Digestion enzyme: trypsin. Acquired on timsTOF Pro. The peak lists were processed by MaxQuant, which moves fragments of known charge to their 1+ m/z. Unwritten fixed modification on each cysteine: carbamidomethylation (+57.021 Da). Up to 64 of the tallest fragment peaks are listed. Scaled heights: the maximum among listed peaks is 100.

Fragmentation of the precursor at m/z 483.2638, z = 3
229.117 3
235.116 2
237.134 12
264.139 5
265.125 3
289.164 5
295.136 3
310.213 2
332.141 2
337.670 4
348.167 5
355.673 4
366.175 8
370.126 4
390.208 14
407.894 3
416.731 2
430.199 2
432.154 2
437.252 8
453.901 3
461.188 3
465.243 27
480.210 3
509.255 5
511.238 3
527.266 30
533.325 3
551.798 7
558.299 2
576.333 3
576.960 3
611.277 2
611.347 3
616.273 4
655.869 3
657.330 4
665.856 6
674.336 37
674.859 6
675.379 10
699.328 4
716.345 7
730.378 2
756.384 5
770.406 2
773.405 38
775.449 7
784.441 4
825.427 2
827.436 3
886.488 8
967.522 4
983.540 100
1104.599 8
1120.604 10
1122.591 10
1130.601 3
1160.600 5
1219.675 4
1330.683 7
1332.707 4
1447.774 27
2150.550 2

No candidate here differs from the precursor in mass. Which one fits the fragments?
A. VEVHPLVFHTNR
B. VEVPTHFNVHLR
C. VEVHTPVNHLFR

VEVHPLVFHTNR, listed as A.

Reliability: confident, 99%
Ion assignments:
229.117 → b2
235.116 → int HP
237.134 → int VH
264.139 → y4++
289.164 → y2
310.213 → int PLV
337.670 → y5++
348.167 → int EVH-H2O
366.175 → int EVH
390.208 → y3
437.252 → a4
465.243 → b4
509.255 → y4-H2O
527.266 → y4
551.798 → y9-H2O++
665.856 → y11-H2O++
674.336 → y5
674.859 → y11++
675.379 → b6
756.384 → y6-NH3
773.405 → y6
886.488 → y7
983.540 → y8
1120.604 → y9
1219.675 → y10
1330.683 → y11-H2O
1447.774 → precursor